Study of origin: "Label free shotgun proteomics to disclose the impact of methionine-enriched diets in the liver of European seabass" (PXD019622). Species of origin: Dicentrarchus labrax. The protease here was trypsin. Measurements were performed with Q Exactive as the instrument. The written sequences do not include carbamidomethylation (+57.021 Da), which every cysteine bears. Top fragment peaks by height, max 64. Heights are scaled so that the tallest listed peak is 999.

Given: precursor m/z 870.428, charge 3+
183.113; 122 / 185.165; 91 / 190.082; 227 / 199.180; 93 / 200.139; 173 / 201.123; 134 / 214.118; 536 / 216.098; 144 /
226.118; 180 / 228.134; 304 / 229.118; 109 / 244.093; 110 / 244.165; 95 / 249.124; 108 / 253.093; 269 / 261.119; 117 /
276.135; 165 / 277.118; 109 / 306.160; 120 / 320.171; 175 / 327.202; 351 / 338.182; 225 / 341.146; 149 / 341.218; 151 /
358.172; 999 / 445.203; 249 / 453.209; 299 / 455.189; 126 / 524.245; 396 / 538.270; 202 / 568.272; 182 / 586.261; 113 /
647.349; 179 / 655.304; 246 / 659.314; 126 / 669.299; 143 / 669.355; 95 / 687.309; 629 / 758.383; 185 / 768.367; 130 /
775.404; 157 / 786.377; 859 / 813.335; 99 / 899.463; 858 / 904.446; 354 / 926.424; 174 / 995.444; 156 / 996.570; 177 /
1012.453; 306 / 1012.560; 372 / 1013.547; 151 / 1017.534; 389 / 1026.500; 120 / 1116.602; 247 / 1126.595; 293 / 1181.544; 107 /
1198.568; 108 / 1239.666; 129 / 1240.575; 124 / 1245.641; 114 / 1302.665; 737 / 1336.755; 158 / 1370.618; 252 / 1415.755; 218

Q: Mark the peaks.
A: 190.082 [y2] | 261.119 [y3] | 358.172 [y4] | 445.203 [y5] | 1198.568 [y12] | 1370.618 [y14] | 201.123 [b2] | 338.182 [b3] | 453.209 [b4] | 524.245 [b5] | 687.309 [b6] | 786.377 [b7] | 899.463 [b8] | 1126.595 [b10] | 1239.666 [b11] | 1026.500 [b19++] | 244.093 [y3-NH3] | 341.146 [y4-NH3] | 995.444 [y10-NH3] | 1181.544 [y12-NH3] | 183.113 [b2-H2O] | 320.171 [b3-H2O] | 669.299 [b6-H2O] | 768.367 [b7-H2O] | 659.314 [a6] | 758.383 [a7] | 200.139 [LN-CO internal] | 226.118 [PAG internal] | 228.134 [LN internal] | 253.093 [HD internal] | 341.218 [LLN internal] | 455.189 [TTDH internal]

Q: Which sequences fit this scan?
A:
1. SIHDAYVLLNLGDSVTTDHISPAGN | fairly high

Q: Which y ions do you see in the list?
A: y2, y3, y4, y5, y12 and y14.